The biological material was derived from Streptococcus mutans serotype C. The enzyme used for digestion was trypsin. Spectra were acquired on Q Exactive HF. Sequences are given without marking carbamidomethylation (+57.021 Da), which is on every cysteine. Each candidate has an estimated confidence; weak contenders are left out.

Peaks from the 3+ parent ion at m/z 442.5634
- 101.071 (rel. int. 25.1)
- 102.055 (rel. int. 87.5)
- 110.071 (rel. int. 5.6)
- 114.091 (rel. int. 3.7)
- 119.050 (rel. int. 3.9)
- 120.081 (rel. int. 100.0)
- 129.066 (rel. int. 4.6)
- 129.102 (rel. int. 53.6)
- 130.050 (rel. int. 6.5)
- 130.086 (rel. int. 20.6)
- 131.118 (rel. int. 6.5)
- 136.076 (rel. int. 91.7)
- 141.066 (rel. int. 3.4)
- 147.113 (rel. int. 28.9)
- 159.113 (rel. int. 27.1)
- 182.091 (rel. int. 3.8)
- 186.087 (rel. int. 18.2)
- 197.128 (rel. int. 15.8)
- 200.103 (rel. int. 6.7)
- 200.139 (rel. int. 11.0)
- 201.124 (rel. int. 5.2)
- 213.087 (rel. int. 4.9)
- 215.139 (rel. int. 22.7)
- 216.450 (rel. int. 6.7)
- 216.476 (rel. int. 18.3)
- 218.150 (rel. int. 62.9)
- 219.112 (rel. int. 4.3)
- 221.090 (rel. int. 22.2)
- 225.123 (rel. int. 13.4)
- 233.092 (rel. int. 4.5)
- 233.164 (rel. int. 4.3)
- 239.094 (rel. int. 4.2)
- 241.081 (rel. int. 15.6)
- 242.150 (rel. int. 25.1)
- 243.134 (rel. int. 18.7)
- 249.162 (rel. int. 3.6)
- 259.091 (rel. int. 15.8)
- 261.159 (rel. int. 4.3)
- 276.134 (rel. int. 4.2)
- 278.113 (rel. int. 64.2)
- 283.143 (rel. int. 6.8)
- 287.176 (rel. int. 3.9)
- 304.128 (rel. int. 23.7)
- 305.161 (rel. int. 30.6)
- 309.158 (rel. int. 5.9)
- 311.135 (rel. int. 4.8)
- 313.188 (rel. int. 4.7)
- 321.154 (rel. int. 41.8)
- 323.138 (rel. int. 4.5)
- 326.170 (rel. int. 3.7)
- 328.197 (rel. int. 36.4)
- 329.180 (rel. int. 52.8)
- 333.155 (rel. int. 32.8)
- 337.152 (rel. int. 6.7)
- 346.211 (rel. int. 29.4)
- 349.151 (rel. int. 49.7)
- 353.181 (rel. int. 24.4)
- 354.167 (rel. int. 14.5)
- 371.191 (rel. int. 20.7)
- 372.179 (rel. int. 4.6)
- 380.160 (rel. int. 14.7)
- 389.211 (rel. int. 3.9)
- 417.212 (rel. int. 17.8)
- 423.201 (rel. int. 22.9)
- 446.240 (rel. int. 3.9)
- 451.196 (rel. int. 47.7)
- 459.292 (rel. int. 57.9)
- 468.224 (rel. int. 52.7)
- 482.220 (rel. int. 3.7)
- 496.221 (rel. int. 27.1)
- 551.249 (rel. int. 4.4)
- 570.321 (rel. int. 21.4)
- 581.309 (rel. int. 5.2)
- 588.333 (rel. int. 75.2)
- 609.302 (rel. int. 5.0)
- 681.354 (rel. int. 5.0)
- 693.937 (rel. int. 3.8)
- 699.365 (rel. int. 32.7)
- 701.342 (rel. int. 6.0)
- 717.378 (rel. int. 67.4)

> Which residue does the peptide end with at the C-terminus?
Lysine, symbol K.

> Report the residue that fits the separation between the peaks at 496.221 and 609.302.
Between the peaks lies a gap of 113.081, matching leucine or isoleucine (L/I), for which the residue mass is 113.084.

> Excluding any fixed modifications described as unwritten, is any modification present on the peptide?
Negative.

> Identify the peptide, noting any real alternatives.
YGGAFLEELQAK (0.99)

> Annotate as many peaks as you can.
- y1, 147.11
- y2, 218.15
- y3, 346.21
- y4, 459.29
- y5, 588.33
- y6, 717.38
- b2, 221.09
- b3, 278.11
- b4, 349.15
- b5, 496.22
- b6, 609.30
- y1-H2O, 129.10
- y1-NH3, 130.09
- y2-H2O, 200.14
- y2-NH3, 201.12
- y3-H2O, 328.20
- y3-NH3, 329.18
- y5-H2O, 570.32
- y6-H2O, 699.37
- a4, 321.15
- a5, 468.22
- a6, 581.31
- int GA, 129.07
- int GGA, 186.09
- int QA, 200.10
- int LE-CO, 215.14
- int AF, 219.11
- int LE-H2O, 225.12
- int FL-CO, 233.16
- int EE-H2O, 241.08
- int LQ, 242.15
- int LE, 243.13
- int EE, 259.09
- int FL, 261.16
- int GAF, 276.13
- int LQA, 313.19
- int GGAF, 333.16
- int ELQ-H2O, 353.18
- int LEE-H2O, 354.17
- int ELQ, 371.19
- int LEE, 372.18
- imm(Q), 101.07
- imm(E), 102.06
- imm(F), 120.08
- imm(Y), 136.08

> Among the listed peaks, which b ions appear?
b2, b3, b4, b5 and b6.